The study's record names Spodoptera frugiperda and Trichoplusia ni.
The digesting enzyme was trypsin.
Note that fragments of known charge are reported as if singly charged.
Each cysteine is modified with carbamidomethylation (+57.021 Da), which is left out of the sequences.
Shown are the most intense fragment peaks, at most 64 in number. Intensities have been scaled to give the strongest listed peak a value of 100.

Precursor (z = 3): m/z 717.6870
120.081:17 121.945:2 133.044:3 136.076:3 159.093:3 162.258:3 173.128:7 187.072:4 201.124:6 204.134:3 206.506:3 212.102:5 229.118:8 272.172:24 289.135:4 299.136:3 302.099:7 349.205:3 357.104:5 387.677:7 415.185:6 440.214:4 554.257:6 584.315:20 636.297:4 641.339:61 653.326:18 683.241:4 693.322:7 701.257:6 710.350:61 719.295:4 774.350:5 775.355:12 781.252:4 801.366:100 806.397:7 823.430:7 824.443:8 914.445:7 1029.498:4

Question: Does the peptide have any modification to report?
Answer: None.

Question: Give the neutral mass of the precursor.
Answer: 2150.039 Da, i.e. (m/z − 1.00728) × 3.

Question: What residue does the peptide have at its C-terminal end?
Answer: Arginine, i.e. R.

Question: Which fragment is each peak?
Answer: y2 +PR (272.172); y5 +PSQ (584.315); y6 +G (641.339); y7 +C (801.366); y8 +I (914.445); b2 +NP (212.102); b4 +EV (440.214); b5 +N (554.257); b6 +V (653.326); b7 +G (710.350); b8 +I (823.430); b6-NH3 (636.297); b7-NH3 (693.322); b8-NH3 (806.397); int(DA) (187.072); int(EV-CO) (201.124); int(EV) (229.118); int(DAD) (302.099); int(LDAD) (415.185); immonium C(cam) (133.044)

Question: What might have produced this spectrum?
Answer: NPEVNVGILDADICGPSQPR 99%

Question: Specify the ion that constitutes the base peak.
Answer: You are looking at y7 at m/z 801.366, which corresponds to the last 7 residues (CGPSQPR), charge 1+.

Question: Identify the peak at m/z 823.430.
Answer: The identity of the m/z 823.430 peak is b8: the first 8 residues (NPEVNVGI), charge 1+.

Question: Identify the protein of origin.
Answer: Cytosolic Fe-S cluster assembly factor NUBP1 homolog (LOC113498104, A0A7E5VZS9, Trichoplusia ni), residues 87 to 106.

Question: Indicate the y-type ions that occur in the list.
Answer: y2, y5, y6, y7 and y8.